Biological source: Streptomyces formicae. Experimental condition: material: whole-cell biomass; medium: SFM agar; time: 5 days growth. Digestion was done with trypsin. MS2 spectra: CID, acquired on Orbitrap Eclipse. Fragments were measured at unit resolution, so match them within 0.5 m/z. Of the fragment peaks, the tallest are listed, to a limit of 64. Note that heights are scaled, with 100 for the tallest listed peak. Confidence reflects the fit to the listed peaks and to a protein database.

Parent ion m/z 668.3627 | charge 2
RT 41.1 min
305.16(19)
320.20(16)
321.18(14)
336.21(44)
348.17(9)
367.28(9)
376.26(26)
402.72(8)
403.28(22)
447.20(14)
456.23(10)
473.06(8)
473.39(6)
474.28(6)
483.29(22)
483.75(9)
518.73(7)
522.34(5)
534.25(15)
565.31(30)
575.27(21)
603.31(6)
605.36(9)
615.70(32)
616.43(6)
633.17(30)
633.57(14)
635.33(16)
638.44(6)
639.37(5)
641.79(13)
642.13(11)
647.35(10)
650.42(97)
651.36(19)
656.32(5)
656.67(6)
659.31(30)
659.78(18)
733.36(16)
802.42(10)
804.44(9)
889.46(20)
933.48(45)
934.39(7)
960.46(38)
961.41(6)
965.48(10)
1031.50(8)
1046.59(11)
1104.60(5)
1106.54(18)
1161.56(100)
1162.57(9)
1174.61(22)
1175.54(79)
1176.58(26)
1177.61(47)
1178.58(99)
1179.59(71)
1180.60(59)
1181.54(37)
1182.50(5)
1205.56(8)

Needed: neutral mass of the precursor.
A neutral mass of 1334.711 Da follows from (m/z − 1.00728) × 2.

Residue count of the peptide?
Residues: 10.

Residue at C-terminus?
Arginine [R].

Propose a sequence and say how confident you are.
[TMTpro]-AASAQAEIDR
P(correct): 99%
Alternative assignments: none found

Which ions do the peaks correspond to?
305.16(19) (?)
320.20(16) (?)
321.18(14) (?)
336.21(44) (?)
348.17(9) (a1)
367.28(9) (?)
376.26(26) (b1)
402.72(8) (?)
403.28(22) (y3)
447.20(14) (b2)
456.23(10) (?)
473.06(8) (?)
473.39(6) (?)
474.28(6) (?)
483.29(22) (?)
483.75(9) (?)
518.73(7) (?)
522.34(5) (?)
534.25(15) (b3)
565.31(30) (?)
575.27(21) (?)
603.31(6) (y5)
605.36(9) (b4)
615.70(32) (?)
616.43(6) (?)
633.17(30) (?)
633.57(14) (?)
635.33(16) (?)
638.44(6) (?)
639.37(5) (?)
641.79(13) (?)
642.13(11) (?)
647.35(10) (?)
650.42(97) (?)
651.36(19) (?)
656.32(5) (?)
656.67(6) (?)
659.31(30) (parent-H2O++)
659.78(18) (?)
733.36(16) (b5)
802.42(10) (y7)
804.44(9) (b6)
889.46(20) (y8)
933.48(45) (b7)
934.39(7) (b7 isotope)
960.46(38) (y9)
961.41(6) (y9 isotope)
965.48(10) (?)
1031.50(8) (?)
1046.59(11) (b8)
1104.60(5) (?)
1106.54(18) (?)
1161.56(100) (b9)
1162.57(9) (b9 isotope)
1174.61(22) (?)
1175.54(79) (?)
1176.58(26) (?)
1177.61(47) (?)
1178.58(99) (?)
1179.59(71) (?)
1180.60(59) (?)
1181.54(37) (?)
1182.50(5) (?)
1205.56(8) (?)

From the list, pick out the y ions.
y3, y5, y7, y8 and y9.

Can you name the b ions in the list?
b1, b2, b3, b4, b5, b6, b7, b8 and b9.